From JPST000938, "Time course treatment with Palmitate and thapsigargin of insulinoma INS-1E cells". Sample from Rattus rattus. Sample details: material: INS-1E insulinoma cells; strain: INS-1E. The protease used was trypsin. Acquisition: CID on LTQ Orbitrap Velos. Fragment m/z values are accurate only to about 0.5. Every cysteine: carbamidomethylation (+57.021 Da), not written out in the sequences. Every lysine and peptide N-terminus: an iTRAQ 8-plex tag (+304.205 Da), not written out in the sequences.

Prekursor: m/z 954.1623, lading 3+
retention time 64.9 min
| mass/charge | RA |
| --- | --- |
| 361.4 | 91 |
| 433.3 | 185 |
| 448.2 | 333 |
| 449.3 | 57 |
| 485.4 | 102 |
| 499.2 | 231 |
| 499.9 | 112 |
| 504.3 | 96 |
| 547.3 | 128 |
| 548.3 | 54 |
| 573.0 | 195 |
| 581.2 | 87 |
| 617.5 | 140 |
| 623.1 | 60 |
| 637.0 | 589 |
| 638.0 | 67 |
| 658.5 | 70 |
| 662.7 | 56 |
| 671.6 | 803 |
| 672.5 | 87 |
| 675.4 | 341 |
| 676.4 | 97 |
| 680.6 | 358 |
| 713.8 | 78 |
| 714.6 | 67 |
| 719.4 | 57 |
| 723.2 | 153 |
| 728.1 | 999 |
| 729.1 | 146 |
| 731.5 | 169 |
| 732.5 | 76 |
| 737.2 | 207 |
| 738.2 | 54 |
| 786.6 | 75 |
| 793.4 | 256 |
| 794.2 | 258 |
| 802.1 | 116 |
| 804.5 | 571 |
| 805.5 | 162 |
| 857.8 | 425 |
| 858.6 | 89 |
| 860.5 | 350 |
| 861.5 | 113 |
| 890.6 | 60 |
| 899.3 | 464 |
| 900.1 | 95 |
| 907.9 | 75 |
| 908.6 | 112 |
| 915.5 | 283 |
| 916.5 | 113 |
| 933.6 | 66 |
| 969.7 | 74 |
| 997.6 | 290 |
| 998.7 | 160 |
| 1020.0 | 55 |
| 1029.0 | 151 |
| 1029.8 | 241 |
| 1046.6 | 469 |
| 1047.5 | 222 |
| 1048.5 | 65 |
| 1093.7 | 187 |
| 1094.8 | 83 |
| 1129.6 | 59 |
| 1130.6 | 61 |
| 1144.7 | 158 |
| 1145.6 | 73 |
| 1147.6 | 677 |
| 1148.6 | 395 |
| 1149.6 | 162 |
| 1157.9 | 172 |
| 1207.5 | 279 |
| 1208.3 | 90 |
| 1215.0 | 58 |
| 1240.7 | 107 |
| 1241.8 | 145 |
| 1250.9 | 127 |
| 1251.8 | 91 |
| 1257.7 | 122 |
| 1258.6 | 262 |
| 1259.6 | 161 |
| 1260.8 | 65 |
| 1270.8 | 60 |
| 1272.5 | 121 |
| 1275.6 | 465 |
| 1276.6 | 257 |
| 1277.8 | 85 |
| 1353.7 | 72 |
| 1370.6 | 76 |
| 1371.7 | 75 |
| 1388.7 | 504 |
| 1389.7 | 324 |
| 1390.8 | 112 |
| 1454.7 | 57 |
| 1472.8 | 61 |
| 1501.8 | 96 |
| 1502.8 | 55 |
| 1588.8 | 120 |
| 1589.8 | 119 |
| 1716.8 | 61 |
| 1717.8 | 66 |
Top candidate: QALNEHFQSILQTLEEQVSGER
How sure: 0.99
Modifications: only the fixed ones
Calculated mass: 2859.4670 Da
Mass error: -0.7 ppm
Matched intensity: 67%
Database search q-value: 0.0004
Protein match: Amyloid beta precursor like protein 1 (Aplp1, A6J9X4)
Protein positions: 352-373
Ion assignments: [(1147.6, "y10"), (637.0, "b8++"), (804.5, "y7"), (1388.7, "y12"), (1046.6, "y9"), (1275.6, "y11"), (899.3, "b13-H2O++"), (857.8, "b12++"), (1148.6, "y10 M+1"), (680.6, "b9++"), (860.5, "b5"), (675.4, "y6"), (448.2, "y4"), (1389.7, "y12 M+1"), (997.6, "b6"), (915.5, "y8-H2O"), (1207.5, "b18++"), (1258.6, "y11-NH3"), (1276.6, "y11 M+1"), (793.4, "b11++"), (1047.5, "y9 M+1"), (737.2, "b10++"), (573.0, "b7++"), (1093.7, "b16++"), (433.3, "b1"), (1157.9, "b17++"), (731.5, "b4"), (805.5, "y7 M+1"), (1259.6, "y11-NH3 M+1"), (998.7, "b6 M+1"), (1144.7, "b7"), (1029.0, "b15++"), (1241.8, "b19-H2O++"), (617.5, "b3"), (547.3, "y5"), (1250.9, "b19++"), (1257.7, "y11-H2O"), (1588.8, "y14"), (1589.8, "y14 M+1"), (861.5, "b5 M+1"), (676.4, "y6 M+1"), (504.3, "b2"), (1501.8, "y13"), (361.4, "y3"), (732.5, "b4 M+1"), (969.7, "a6"), (1145.6, "b7 M+1"), (933.6, "y8"), (1472.8, "b10"), (1130.6, "y10-NH3"), (1129.6, "y10-H2O"), (449.3, "y4 M+1"), (1502.8, "y13 M+1"), (548.3, "y5 M+1")]